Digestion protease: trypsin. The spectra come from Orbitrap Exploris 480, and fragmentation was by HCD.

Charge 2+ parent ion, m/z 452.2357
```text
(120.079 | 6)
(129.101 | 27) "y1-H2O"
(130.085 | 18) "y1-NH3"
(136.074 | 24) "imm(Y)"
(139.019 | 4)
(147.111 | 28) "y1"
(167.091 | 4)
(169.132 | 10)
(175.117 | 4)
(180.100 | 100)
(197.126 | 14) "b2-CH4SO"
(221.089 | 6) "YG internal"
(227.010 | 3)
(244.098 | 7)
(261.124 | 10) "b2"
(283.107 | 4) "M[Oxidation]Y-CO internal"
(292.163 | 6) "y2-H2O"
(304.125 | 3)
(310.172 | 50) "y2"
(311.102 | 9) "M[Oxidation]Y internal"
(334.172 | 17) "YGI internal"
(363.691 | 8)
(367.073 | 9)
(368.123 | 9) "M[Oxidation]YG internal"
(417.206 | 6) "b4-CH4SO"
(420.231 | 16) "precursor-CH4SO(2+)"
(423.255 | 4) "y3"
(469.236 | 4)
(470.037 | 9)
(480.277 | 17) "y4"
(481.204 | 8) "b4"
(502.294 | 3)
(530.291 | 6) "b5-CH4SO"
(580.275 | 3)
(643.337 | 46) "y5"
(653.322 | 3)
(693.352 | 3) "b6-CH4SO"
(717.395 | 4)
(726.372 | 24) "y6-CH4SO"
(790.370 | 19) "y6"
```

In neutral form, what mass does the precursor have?
902.457 Da, i.e. (m/z − 1.00728) × 2.

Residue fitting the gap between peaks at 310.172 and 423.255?
Here the gap is 113.083, a match for leucine or isoleucine (L/I) with its residue mass of 113.084.

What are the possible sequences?
LM[Oxidation]YGIYK
Confidence: 99%
Other candidates: none

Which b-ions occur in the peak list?
b2 and b4.

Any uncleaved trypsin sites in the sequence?
No.

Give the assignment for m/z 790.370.
What appears at m/z 790.370 is y6, namely the last 6 residues (MYGIYK), charge 1+.

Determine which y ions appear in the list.
y1, y2, y3, y4, y5 and y6.